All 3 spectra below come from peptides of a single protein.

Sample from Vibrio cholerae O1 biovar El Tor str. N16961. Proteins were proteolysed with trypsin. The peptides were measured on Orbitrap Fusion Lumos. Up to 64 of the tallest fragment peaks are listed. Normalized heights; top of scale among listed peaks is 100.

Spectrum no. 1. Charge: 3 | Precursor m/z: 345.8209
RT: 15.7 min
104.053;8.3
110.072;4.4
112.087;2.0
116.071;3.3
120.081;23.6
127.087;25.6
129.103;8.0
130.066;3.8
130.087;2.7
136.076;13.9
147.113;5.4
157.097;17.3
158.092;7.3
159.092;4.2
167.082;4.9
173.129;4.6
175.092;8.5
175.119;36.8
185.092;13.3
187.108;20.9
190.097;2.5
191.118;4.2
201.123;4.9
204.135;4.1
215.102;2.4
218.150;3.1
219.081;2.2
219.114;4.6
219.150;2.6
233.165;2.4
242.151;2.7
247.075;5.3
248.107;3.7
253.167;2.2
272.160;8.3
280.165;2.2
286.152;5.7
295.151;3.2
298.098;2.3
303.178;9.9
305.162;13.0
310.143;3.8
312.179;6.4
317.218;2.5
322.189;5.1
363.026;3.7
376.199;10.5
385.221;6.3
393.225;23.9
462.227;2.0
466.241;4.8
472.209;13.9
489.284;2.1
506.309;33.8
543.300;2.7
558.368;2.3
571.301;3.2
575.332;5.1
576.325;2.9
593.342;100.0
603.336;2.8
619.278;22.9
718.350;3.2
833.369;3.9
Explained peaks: 104.05 immonium M | 110.07 immonium H | 112.09 immonium R-NH3 | 120.08 immonium F | 158.09 y1-NH3 | 175.09 a2 | 175.12 y1 | 295.15 y2-NH3 | 310.14 y4²⁺ | 312.18 y2 | 472.21 y3 | 619.28 y4 | 718.35 y5 | 833.37 y6
Peptide: AMDVFC[Carbamidomethyl]HR
Conf.: 99%

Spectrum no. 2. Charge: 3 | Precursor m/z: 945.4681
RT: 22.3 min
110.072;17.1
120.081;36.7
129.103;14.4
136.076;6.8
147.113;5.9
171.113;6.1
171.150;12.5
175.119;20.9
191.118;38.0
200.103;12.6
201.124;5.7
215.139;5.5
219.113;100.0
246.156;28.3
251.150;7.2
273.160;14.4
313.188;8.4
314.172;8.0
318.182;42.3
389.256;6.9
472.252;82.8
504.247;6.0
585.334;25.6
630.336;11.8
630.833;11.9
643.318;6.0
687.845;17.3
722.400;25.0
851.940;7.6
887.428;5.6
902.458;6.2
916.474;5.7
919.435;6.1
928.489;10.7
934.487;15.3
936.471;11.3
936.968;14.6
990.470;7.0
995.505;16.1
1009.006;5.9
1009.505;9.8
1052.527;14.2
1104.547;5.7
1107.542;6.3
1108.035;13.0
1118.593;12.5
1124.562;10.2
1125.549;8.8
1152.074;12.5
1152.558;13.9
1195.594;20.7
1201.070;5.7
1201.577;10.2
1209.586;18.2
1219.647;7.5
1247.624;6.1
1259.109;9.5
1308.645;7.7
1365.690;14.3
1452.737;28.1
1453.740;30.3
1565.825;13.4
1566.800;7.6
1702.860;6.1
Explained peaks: 110.07 immonium H | 120.08 immonium F | 171.11 int(AV) | 175.12 y1 | 191.12 a2 | 200.10 int(AQ) | 201.12 int(LS) | 219.11 b2 | 246.16 y2 | 251.15 int(HL) | 314.17 int(VVD) | 318.18 b3 | 472.25 y4 | 585.33 y5 | 722.40 y6 | 851.94 y15²⁺ | 995.51 y8 | 1009.01 y18²⁺ | 1009.51 y18²⁺ M+1 | 1052.53 y19²⁺ | 1107.54 y9-NH3 | 1108.04 y20-NH3²⁺ | 1124.56 y9 | 1125.55 b21²⁺ | 1152.07 y21²⁺ | 1195.59 y10 | 1201.07 y22-NH3²⁺ | 1201.58 y22-NH3²⁺ M+1 | 1209.59 y22²⁺ | 1259.11 y23²⁺ | 1308.65 y24²⁺ | 1365.69 y12 | 1452.74 y13 | 1453.74 y13 M+1 | 1565.83 y14 | 1702.86 y15
Peptide: FAVVDAQSGEQHLSGLAEC[Carbamidomethyl]LHLPEAR
Conf.: 99%

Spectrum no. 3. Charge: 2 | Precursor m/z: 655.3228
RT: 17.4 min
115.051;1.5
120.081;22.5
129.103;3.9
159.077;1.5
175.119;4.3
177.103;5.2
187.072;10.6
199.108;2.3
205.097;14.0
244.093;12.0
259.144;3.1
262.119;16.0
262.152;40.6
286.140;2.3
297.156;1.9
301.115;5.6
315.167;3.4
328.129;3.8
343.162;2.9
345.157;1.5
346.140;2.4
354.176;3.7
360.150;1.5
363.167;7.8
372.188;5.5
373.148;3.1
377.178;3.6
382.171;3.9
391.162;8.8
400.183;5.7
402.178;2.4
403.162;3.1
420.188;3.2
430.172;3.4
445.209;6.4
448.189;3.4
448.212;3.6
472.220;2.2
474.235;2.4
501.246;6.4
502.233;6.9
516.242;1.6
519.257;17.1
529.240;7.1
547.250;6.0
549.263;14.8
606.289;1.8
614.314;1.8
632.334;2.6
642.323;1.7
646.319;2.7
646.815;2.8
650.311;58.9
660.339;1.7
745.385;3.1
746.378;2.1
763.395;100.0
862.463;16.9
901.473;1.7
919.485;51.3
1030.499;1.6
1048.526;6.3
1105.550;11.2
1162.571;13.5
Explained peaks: 115.05 int(GG) | 120.08 immonium F | 159.08 int(GE-CO) | 175.12 y1 | 177.10 a2 | 187.07 int(GE) | 205.10 b2 | 244.09 int(GGE) | 262.12 b3 | 262.15 y2 | 286.14 int(EGV) | 301.12 int(GGEG) | 343.16 int(GEGV) | 360.15 y3-NH3 | 363.17 a4 | 373.15 b4-H2O | 377.18 y3 | 391.16 b4 | 430.17 b5-H2O | 448.21 y4 | 519.26 a6 | 529.24 b6-H2O | 547.25 b6 | 549.26 y5 | 642.32 b7-H2O | 646.32 precursor-H2O²⁺ | 646.82 precursor-NH3²⁺ | 650.31 y6 | 660.34 b7 | 745.39 y7-H2O | 763.40 y7 | 862.46 y8 | 901.47 y9-H2O | 919.49 y9 | 1048.53 y10 | 1105.55 y11 | 1162.57 y12
Peptide: FGGEGVITTADSR
Conf.: 99%

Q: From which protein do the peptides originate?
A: Acetate kinase 1 (ackA1, Q9KT07).

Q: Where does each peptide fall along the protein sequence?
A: FAVVDAQSGEQHLSGLAECLHLPEAR (17-42), AMDVFCHR (298-305), FGGEGVITTADSR (362-374).

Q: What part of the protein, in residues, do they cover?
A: That is 47 of 398 residues, so 12%.